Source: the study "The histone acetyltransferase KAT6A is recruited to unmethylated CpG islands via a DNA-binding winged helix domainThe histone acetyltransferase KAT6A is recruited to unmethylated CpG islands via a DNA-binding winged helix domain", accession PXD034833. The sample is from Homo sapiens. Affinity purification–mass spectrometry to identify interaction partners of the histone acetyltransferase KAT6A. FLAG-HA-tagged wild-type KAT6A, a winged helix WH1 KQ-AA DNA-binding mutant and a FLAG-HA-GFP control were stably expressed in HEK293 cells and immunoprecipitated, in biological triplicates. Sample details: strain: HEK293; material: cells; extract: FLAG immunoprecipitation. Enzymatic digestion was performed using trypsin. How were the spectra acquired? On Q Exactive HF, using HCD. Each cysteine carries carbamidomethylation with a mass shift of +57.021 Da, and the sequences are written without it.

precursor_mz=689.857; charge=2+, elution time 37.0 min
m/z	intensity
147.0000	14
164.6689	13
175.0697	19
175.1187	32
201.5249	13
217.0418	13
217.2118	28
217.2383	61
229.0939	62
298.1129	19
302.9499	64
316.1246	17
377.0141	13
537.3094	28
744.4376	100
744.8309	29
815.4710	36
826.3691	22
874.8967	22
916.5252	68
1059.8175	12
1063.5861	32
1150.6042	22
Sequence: NNSFTAPSTVGKR (99%)
Modified residues: none
Explained intensity: 52%
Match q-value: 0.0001
From protein: Poly(A)-specific ribonuclease PARN (PARN, O95453)
Protein positions: 555-567
Taxon: Homo sapiens
Residues the ladder does not order: P7-K12
Labelled peaks:
175.1187	y_1
229.0939	b_2
298.1129	b_3-H2O
316.1246	b_3
744.4376	y_7
815.4710	y_8
916.5252	y_9
1063.5861	y_10
1150.6042	y_11